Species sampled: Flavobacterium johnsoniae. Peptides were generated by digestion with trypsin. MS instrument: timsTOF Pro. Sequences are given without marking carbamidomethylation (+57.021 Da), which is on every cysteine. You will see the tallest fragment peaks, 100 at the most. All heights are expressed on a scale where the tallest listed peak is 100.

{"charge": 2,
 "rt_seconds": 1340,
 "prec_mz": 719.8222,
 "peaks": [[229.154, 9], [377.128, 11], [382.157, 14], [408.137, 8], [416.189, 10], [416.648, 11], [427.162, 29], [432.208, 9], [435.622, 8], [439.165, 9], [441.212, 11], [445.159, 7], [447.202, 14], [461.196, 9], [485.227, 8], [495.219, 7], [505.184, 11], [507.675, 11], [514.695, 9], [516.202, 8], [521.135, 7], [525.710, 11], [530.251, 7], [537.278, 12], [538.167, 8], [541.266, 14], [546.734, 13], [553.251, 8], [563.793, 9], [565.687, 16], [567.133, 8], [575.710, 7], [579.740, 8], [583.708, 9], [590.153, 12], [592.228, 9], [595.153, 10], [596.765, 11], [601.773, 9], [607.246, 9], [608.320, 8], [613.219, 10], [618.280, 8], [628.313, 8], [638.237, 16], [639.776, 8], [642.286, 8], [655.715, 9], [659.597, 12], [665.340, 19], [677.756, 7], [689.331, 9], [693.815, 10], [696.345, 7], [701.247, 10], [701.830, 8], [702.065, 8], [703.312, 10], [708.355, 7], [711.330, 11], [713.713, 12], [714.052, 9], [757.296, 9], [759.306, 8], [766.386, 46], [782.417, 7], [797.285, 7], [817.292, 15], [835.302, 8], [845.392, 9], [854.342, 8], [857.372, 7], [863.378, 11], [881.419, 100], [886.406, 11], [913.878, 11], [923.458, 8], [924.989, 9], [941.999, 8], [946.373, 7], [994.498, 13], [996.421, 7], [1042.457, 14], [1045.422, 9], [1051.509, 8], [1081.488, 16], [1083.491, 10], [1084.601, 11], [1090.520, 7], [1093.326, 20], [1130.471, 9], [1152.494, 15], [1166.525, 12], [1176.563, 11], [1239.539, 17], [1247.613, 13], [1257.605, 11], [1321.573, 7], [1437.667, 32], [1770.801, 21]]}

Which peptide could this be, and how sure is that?
ENNSIDTGANFTR
Est. probability: 0.90

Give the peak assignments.
ion	m/z
y8	881.419
y7	766.386
b4-H2O	427.162
y6	665.340
y10^2+	541.266
y9	994.498
y4	537.278
parent-NH3^2+	711.330
y8^2+	441.212
y8-H2O^2+	432.208
b7-NH3	757.296
y5	608.320
b4	445.159